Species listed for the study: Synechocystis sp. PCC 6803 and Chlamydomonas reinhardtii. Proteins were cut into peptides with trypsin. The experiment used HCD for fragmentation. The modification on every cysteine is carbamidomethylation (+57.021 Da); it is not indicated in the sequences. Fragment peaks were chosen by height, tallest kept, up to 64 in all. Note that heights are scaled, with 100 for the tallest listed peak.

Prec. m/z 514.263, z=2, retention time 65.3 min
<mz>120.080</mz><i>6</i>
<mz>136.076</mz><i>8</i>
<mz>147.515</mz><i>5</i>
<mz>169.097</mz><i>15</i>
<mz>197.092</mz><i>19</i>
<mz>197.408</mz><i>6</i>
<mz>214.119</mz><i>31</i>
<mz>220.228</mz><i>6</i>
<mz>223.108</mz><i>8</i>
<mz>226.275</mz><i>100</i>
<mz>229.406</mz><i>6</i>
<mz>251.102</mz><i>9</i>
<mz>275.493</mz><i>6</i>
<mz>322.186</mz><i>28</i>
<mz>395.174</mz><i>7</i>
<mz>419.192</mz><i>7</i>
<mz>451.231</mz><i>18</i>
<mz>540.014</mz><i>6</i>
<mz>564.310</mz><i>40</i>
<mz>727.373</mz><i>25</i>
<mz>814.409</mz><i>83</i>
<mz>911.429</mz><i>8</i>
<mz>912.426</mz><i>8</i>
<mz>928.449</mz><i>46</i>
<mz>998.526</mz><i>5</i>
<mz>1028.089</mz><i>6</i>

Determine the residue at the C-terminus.
It is arginine (R).

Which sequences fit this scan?
1) VNSYLEFR (confidence 99%)

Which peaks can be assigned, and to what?
imm F at 120.080; imm Y at 136.076; b2-NH3 at 197.092; b2 at 214.119; int SY-CO at 223.108; int SY at 251.102; y2 at 322.186; y3 at 451.231; y4 at 564.310; y5 at 727.373; y6 at 814.409; y7-NH3 at 911.429; y7-NH3 isotope at 912.426; y7 at 928.449

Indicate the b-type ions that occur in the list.
b2.

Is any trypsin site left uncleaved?
Zero missed sites.

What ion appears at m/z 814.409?
The identity of the m/z 814.409 peak is y6: the last 6 residues (SYLEFR), charge 1+.